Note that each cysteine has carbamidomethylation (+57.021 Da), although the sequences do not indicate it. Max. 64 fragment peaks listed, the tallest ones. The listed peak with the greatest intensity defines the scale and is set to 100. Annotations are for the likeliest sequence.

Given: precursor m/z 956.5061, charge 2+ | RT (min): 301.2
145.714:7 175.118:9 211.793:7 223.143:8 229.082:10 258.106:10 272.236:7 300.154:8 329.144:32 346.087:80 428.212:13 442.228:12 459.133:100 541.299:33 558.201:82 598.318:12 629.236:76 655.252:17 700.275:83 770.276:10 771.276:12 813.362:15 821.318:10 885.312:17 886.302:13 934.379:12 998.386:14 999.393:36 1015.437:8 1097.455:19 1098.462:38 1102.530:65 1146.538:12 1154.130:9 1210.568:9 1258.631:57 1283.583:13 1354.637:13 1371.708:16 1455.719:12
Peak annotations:
  1102.530 y10
  1258.631 y12 +GV
  1371.708 y13 +I
  300.154 b3 +IAD
  442.228 b5 +AA
  541.299 b6 +V
Leading candidate: IADAAVIGVPDFEAGELPK, 90%
Theoretical neutral mass: 1910.9989 Da; Precursor error: -0.7 ppm; Protein match: Luciferin 4-monooxygenase (TRIADDRAFT_20283, B3RK46)

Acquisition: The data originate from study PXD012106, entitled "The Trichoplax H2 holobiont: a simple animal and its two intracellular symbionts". The sample was prepared from Trichoplax sp. H2. Sample details: material: whole animals. Digestion: trypsin. Fragment spectra were generated by HCD and measured on Q Exactive.